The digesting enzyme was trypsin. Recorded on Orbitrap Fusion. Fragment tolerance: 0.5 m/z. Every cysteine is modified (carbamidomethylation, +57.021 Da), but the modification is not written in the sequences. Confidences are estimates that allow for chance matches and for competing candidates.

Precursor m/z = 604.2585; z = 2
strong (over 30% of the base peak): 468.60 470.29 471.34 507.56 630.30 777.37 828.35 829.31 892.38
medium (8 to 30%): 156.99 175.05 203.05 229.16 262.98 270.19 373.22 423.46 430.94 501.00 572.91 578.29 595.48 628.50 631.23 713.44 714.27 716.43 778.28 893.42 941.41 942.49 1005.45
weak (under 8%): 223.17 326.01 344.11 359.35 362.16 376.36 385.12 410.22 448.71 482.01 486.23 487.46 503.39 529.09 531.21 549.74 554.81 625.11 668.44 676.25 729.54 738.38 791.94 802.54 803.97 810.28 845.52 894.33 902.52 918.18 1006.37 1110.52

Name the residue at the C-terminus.
Arginine (R).

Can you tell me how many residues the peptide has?
Length: 10 residues.

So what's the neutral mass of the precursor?
(m/z − 1.00728) × 2 = 1206.502 Da.

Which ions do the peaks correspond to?
- 175.05: a2 or y1
- 203.05: b2
- 373.22: y3
- 470.29: y4
- 471.34: y4 13C
- 503.39: y8++
- 578.29: b5
- 595.48: precursor-H2O++
- 630.30: y5
- 631.23: y5 13C
- 738.38: b6
- 777.37: y6
- 778.28: y6 13C
- 892.38: y7
- 893.42: y7 13C
- 1005.45: y8
- 1006.37: y8 13C

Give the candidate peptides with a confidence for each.
SDIDM(+15.99)CPPTR [0.99]

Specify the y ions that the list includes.
y3, y4, y5, y6, y7 and y8.